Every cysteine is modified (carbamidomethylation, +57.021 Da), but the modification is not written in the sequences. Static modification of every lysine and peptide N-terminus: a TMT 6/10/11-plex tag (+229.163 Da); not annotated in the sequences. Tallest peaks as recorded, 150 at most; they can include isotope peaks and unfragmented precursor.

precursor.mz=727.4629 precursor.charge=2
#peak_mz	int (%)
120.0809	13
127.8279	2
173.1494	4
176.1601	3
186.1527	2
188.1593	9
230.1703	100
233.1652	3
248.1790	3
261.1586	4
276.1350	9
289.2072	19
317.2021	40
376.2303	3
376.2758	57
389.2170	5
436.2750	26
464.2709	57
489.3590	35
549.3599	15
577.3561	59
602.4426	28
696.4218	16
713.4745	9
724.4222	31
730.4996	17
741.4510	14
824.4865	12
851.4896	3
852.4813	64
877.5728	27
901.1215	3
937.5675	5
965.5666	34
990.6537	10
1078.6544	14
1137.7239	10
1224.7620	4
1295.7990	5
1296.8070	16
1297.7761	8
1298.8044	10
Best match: SFLFQLLK [almost certain, 99%]
Modifications: only the fixed ones
Elemental formula: C66[13C]8H118N12[15N]2O15
Mass error: +0.2 ppm
Matched intensity: 87%
Backbone bonds with an ion: 7 of 7
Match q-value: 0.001
Source protein: Cyclin-dependent kinase 5 (CDK5, Q00535)
Location: 105-112
Observed mass: 1452.911 Da
Explained peaks: 120.08 = F immonium; 230.17 = cleaved tag; 233.17 = internal FL-CO; 261.16 = internal FL; 276.14 = internal FQ; 289.21 = a1; 317.20 = b1; 376.28 = y1; 389.22 = internal LFQ; 436.28 = a2; 464.27 = b2; 489.36 = y2; 549.36 = a3; 577.36 = b3; 602.44 = y3; 713.47 = y4-NH3; 724.42 = b4; 730.50 = y4; 824.49 = a5; 852.48 = b5; 877.57 = y5; 937.57 = a6; 965.57 = b6; 990.65 = y6; 1078.65 = b7; 1137.72 = y7

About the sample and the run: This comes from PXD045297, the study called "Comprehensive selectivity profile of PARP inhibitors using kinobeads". The analysed material came from Homo sapiens. The sample was digested using trypsin.